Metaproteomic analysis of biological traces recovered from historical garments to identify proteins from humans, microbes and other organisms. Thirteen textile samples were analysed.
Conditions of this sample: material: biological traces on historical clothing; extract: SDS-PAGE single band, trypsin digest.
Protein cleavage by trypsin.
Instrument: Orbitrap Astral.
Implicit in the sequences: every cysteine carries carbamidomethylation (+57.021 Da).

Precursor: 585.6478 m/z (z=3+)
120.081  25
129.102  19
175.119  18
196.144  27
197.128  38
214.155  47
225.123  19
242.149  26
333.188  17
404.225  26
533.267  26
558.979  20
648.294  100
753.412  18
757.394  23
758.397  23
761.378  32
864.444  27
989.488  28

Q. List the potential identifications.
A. {"QLPDKAIDLIDEAASR": "very strong, 99%"}

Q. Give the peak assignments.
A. 175.119 -> y1, 214.155 -> a2, 225.123 -> b2-NH3, 242.149 -> b2, 333.188 -> y3, 404.225 -> y4, 533.267 -> y5, 648.294 -> y6, 757.394 -> y14^2+, 761.378 -> y7, 864.444 -> b8-NH3, 989.488 -> y9

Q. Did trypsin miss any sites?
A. 1 missed, following K5.

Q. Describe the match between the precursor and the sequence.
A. By calculation the m/z is 585.6476, which means an error of +0.3 ppm.